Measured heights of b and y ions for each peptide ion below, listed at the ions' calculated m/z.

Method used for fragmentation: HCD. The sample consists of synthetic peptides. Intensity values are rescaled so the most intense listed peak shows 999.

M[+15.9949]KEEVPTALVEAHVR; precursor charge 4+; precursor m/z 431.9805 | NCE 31
175.119 / 876 (y1), 206.127 / 181 (y3++), 241.645 / 154 (y4++), 267.615 / 14 (b4++), 274.187 / 183 (y2), 276.138 / 364 (b2), 298.843 / 30 (y8+++), 306.167 / 132 (y5++), 317.149 / 77 (b5++), 355.701 / 312 (y6++),
364.877 / 908 (y10+++), 365.676 / 24 (b6++), 405.180 / 139 (b3), 412.243 / 315 (y7++), 416.199 / 90 (b7++), 447.761 / 206 (y8++), 451.718 / 19 (b8++), 482.283 / 546 (y4), 498.285 / 280 (y9++), 534.223 / 839 (b4),
546.812 / 685 (y10++), 611.326 / 882 (y5), 633.291 / 500 (b5), 710.394 / 999 (y6), 725.388 / 39 (y13++), 823.478 / 271 (y7), 831.392 / 11 (b7), 894.516 / 277 (y8), 995.563 / 72 (y9), 1015.513 / 8 (b9)

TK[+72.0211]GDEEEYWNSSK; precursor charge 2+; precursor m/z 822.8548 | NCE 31
147.113 / 300 (y1), 234.145 / 183 (y2), 302.171 / 942 (b2), 321.177 / 486 (y3), 359.193 / 188 (b3), 431.177 / 129 (b7++), 435.220 / 586 (y4), 474.219 / 285 (b4), 586.249 / 114 (y9++), 603.262 / 95 (b5),
621.299 / 573 (y5), 672.273 / 7 (y11++), 732.305 / 57 (b6), 772.331 / 199 (y12++), 784.362 / 378 (y6), 861.347 / 12 (b7), 913.405 / 156 (y7), 1042.448 / 180 (y8), 1171.490 / 109 (y9), 1286.517 / 75 (y10),
1343.539 / 999 (y11), 1543.655 / 7 (y12)

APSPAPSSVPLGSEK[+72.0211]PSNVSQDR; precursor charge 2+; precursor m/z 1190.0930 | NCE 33
169.097 / 93 (b2), 175.119 / 175 (y1), 256.129 / 83 (b3), 353.182 / 334 (b4), 424.219 / 172 (b5), 505.237 / 94 (y4), 521.272 / 58 (b6), 793.394 / 77 (y14++), 794.404 / 147 (b9), 902.433 / 370 (y8),
978.487 / 107 (y18++), 1062.532 / 103 (y20++), 1102.549 / 89 (y9), 1106.048 / 44 (y21++), 1318.623 / 51 (y11), 1375.645 / 153 (y12), 1488.729 / 59 (y13), 1585.782 / 999 (y14), 1684.850 / 61 (y15), 1955.967 / 64 (y18)